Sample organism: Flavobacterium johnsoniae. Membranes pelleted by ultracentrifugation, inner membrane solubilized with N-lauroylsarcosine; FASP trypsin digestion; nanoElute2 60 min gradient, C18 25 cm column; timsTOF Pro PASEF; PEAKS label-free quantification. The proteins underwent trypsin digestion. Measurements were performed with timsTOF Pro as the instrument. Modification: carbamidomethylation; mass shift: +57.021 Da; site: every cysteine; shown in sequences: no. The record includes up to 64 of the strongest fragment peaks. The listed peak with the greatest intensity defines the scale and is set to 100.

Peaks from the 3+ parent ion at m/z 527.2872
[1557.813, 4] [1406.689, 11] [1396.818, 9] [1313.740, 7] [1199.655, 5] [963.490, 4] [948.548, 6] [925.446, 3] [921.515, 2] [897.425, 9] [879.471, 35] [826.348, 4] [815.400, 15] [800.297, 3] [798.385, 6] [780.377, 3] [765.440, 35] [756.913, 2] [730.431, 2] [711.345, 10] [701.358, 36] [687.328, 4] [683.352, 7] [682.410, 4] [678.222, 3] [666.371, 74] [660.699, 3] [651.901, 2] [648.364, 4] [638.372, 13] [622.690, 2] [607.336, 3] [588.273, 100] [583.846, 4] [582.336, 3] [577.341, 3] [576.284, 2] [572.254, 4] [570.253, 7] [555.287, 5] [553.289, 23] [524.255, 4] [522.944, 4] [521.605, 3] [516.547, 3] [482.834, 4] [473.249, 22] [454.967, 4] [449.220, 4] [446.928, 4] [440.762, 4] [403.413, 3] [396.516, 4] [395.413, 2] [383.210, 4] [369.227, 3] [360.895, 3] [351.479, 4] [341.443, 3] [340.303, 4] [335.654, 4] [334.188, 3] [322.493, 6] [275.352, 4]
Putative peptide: RHTSALVNIN[Deamidated]GSPGR
Probability correct: 0.90
Modified residues: deamidation on N10 | Calculated monoisotopic mass: 1578.8227 Da | Backbone bonds with an ion: 6 of 14 | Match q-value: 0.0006 | Observed mass: 1578.840 Da
Assignments:
mz,ion
473.249,y5+
588.273,y6+
701.358,y7+
815.400,y8+
553.289,b5+
666.371,b6+
765.440,b7+
879.471,b8+
683.352,y7-H2O+
798.385,y8-NH3+
449.220,y9-NH3++
1406.689,y14-NH3+
648.364,b6-H2O+
638.372,a6+
521.605,precursor-NH3+++